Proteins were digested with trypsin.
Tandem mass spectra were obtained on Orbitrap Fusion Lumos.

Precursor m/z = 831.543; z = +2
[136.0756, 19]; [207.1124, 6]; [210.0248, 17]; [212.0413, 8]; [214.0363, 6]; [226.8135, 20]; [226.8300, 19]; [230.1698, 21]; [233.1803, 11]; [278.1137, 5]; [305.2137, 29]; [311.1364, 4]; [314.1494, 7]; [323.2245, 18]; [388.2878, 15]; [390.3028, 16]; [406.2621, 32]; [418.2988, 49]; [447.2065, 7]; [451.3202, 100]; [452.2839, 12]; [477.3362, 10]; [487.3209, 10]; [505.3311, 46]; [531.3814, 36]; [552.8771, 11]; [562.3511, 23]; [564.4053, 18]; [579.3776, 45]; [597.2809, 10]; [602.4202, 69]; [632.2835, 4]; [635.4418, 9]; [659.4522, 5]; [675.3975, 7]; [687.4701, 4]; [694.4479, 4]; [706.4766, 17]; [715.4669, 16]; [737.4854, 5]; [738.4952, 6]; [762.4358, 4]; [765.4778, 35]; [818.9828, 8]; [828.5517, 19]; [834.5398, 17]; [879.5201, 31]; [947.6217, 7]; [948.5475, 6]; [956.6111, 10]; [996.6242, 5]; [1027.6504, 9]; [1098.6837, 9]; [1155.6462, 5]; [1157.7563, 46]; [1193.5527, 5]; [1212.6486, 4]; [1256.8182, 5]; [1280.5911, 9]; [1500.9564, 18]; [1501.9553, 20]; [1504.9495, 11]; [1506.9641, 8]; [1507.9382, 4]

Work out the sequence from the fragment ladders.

The neutral mass calculated from the precursor m/z 831.543 and charge 2+ is 1661.071 Da.

The y series goes from the C-terminus, and its starting value is water plus a proton (19.018):
y1 451.3202: +432.3024 = K(+304.21)
y2 564.4053: +113.0851 = L/I
y3 635.4418: +71.0365 = A
y4 706.4766: +71.0348 = A
y5 834.5398: +128.0632 = Q
y6 947.6217: +113.0819 = L/I
y8 1157.7563: +210.1346 = perhaps L/I + P (order unknown)
y9 1256.8182: +99.0619 = V
From the final y ion to the full peptide (MH+): 405.26 = T with the terminal +304.21

Reading the b ions from the N-terminus, with a proton (1.007) as the start:
b1 406.2621: +405.2548 = T with the terminal +304.21
b2 505.3311: +99.0690 = V
b4 715.4669: +210.1358 = perhaps L/I + P (order unknown)
b5 828.5517: +113.0848 = L/I
b6 956.6111: +128.0594 = Q
b7 1027.6504: +71.0393 = A
b8 1098.6837: +71.0333 = A
Final b -> MH+ less water: 545.38 = perhaps K(+304.21) + L/I (order unknown)

What the steps support is [TMTpro]-TV{210.1358}LQAALK[TMTpro]; they leave the rest open. L is written for L/I.

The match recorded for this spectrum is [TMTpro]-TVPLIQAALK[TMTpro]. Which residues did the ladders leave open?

Gap 210.1358 -> PL (210.137)
Peptide mass: 1661.074 Da (calculated).

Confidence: 0.99
Peak identities: 451.32 = y1+, 564.41 = y2+, 635.44 = y3+, 706.48 = y4+, 834.54 = y5+, 947.62 = y6+, 1157.76 = y8+, 579.38 = y8++, 1256.82 = y9+, 406.26 = b1+, 505.33 = b2+, 715.47 = b4+, 828.55 = b5+, 956.61 = b6+, 1027.65 = b7+, 1098.68 = b8+, 487.32 = b2-H2O+, 477.34 = a2+, 687.47 = a4+, 452.28 = internal-PLIQ, 305.21 = whole tag